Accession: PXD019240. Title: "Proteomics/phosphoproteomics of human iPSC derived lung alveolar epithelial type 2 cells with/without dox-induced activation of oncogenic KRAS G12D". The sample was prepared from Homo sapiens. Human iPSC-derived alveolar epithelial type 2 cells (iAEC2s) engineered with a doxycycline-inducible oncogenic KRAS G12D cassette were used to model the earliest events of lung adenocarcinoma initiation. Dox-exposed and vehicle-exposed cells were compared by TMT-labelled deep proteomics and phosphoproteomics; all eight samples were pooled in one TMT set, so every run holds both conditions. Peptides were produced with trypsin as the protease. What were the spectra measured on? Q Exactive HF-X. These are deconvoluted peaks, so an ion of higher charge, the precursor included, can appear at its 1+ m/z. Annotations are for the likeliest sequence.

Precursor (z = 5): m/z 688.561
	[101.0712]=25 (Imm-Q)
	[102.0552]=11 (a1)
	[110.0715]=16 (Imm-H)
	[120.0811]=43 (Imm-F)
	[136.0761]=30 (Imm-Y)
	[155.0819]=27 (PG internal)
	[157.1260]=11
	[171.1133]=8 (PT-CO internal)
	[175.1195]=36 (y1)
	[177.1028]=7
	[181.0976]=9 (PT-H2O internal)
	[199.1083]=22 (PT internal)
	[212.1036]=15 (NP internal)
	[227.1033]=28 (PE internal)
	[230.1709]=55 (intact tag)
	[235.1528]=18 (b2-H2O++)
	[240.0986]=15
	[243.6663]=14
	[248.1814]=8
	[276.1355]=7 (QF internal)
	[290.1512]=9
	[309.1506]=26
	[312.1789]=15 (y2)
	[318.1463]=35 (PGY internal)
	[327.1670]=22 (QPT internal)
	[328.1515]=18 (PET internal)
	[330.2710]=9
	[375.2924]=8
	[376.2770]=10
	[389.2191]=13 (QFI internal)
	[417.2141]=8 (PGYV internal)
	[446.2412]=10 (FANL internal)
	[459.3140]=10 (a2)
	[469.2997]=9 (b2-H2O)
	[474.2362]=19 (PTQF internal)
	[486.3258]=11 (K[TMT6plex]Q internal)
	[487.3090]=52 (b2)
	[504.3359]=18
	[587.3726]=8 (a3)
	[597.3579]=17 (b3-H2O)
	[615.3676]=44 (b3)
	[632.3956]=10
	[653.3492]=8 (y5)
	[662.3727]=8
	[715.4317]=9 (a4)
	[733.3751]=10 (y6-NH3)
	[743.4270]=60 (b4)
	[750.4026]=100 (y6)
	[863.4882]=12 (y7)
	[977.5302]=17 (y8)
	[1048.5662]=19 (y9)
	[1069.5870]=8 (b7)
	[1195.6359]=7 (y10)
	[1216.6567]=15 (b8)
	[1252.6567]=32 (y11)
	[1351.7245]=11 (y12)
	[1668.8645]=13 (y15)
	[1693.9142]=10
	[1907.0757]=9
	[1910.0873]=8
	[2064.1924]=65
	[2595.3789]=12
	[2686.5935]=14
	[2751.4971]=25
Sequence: [Acetyl]-SK[TMT6plex]QQPTQFINPETPGYVGFANLPNQVHR 99%
Mods: acetylation on the N-terminus and a TMT 6/10/11-plex tag on K2
Chemical formula: C152[13C]4H237N42[15N]O45
Monoisotopic mass: 3437.7683 Da
Intensity explained: 77%
Stretches of unproven order: S1-K2, P5-Q7, I9-T13, P14-Y16, N24-V26